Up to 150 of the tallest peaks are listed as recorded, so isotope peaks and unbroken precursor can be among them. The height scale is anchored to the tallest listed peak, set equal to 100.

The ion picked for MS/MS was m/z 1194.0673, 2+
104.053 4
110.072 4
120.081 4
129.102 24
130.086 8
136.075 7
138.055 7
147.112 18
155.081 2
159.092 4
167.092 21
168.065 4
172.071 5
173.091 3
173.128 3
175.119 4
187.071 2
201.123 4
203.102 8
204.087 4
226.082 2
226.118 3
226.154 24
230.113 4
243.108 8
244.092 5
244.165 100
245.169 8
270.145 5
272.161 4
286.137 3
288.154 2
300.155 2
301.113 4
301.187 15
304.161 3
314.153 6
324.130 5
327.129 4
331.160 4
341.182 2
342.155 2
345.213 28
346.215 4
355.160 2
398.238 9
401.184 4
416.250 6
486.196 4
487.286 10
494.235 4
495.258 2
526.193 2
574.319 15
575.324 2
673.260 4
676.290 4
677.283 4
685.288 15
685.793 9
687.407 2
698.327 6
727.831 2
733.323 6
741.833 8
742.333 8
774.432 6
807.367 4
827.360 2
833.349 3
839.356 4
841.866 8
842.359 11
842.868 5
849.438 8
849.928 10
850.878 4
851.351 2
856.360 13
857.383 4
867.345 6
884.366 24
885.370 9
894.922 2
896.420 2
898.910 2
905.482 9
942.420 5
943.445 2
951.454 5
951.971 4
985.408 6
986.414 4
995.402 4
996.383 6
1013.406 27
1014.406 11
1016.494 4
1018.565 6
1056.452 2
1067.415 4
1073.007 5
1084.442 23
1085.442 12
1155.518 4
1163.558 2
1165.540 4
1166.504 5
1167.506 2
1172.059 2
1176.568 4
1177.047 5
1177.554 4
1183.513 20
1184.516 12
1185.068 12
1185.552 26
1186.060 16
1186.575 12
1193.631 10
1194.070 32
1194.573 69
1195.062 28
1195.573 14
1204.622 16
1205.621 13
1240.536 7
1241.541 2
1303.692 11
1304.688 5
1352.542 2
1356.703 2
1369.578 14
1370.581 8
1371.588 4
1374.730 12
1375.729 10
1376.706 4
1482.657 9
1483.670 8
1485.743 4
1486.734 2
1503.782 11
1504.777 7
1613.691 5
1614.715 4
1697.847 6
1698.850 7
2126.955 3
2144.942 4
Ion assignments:
mz,ion
104.053,M immonium
110.072,H immonium
120.081,F immonium
129.102,y1-H2O+
130.086,y1-NH3+
147.112,y1+
155.081,internal-AT-H2O
172.071,b2+
173.091,internal-AT
173.128,internal-SL-CO
187.071,internal-EG
201.123,internal-SL
226.082,b3-NH3+
226.154,y2-H2O+
230.113,internal-SAA
243.108,b3+
244.092,internal-NE
244.165,y2+
245.169,y2+ isotope
270.145,internal-ATP
272.161,internal-LSA
286.137,internal-VGE
288.154,internal-SLS
300.155,internal-EAV
301.113,internal-NEG
324.130,internal-H(+57.02)E
331.160,internal-SAAT
341.182,internal-AATP
342.155,internal-FH(+57.02)
345.213,y3+
346.215,y3+ isotope
398.238,y4-H2O+
416.250,y4+
486.196,b5+
487.286,y5+
494.235,internal-H(+57.02)EAV
526.193,b6-NH3+
574.319,y6+
575.324,y6+ isotope
673.260,b7-NH3+
676.290,b13-H2O++
685.288,b13++
685.793,b13++ isotope
687.407,y7+
733.323,b14-NH3++
741.833,b14++
742.333,b14++ isotope
774.432,y8+
841.866,b16-H2O++
842.359,b16-NH3++
842.868,b16-NH3++ isotope
849.438,y16++
850.878,b16++
867.345,b8-NH3+
884.366,b8+
885.370,b8+ isotope
905.482,y9+
942.420,b18-NH3++
985.408,a9+
986.414,a9+ isotope
995.402,b9-H2O+
996.383,b9-NH3+
1013.406,b9+
1014.406,b9+ isotope
1018.565,y10+
1056.452,a10+
1067.415,b10-NH3+
1073.007,y20++
1084.442,b10+
1085.442,b10+ isotope
1155.518,a11+
1183.513,b11+
1184.516,b11+ isotope
1185.068,prec-H2O++
1185.552,prec-NH3++
1186.060,prec-NH3++ isotope
1194.070,prec++
1194.573,prec++ isotope
1204.622,y12+
1205.621,y12+ isotope
1240.536,b12+
1241.541,b12+ isotope
1303.692,y13+
1304.688,y13+ isotope
1352.542,b13-NH3+
1356.703,y14-H2O+
1369.578,b13+
1370.581,b13+ isotope
1371.588,b13+ 2nd isotope
1374.730,y14+
1375.729,y14+ isotope
1482.657,b14+
1483.670,b14+ isotope
1503.782,y15+
1504.777,y15+ isotope
1613.691,b15+
1697.847,y16+
1698.850,y16+ isotope
2126.955,b21-NH3+
Best candidate: NGANEGFH(+57.02)EAVGEIMSLSAATPK (probable, 90%)
Elemental formula: C101H159N29O36S | Calculated mass: 2386.1223 Da | Matched intensity: 77% | Organism: Homo sapiens

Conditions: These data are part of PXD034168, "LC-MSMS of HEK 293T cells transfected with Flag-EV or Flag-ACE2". The analysed material came from Homo sapiens. enzyme=trypsin. Spectra from Q Exactive HF, fragmentation method HCD.